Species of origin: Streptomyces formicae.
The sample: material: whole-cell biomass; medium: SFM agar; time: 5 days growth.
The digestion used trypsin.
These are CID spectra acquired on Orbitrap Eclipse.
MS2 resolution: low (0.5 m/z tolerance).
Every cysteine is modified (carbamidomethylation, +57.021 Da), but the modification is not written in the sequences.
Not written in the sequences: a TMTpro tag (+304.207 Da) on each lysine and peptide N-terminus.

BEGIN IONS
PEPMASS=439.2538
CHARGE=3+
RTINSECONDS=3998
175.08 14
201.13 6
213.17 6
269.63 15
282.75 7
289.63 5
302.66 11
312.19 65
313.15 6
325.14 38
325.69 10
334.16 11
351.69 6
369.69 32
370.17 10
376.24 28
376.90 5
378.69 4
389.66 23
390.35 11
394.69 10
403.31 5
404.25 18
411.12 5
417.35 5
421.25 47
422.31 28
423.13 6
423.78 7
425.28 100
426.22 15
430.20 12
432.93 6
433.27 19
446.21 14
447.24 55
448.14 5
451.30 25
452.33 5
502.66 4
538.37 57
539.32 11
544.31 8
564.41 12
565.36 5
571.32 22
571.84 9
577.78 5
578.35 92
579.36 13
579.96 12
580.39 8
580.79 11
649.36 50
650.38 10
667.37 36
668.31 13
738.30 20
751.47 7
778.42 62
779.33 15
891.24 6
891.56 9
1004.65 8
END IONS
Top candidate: AAMAELLHR (confident)
Modifications: only the fixed ones
Molecular formula: C51[13C]7H99N15[15N]2O15S
Intensity explained: 71%
Cleavages seen: 8 of 8
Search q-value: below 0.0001
Taxon: Streptomyces formicae
Measured neutral mass: 1314.740 Da
Marked peaks: 175.08 y1, 213.17 y3^2+, 269.63 y4^2+, 312.19 y2, 325.14 b4^2+, 334.16 y5^2+, 369.69 y6^2+, 376.24 b1, 389.66 b5^2+, 425.28 y3, 426.22 y3 isotope, 433.27 precursor-H2O^3+, 446.21 b6^2+, 447.24 b2, 448.14 b2 isotope, 538.37 y4, 539.32 y4 isotope, 571.32 b8^2+, 578.35 b3, 579.36 b3 isotope, 649.36 b4, 650.38 b4 isotope, 667.37 y5, 668.31 y5 isotope, 738.30 y6, 778.42 b5, 779.33 b5 isotope, 891.56 b6, 1004.65 b7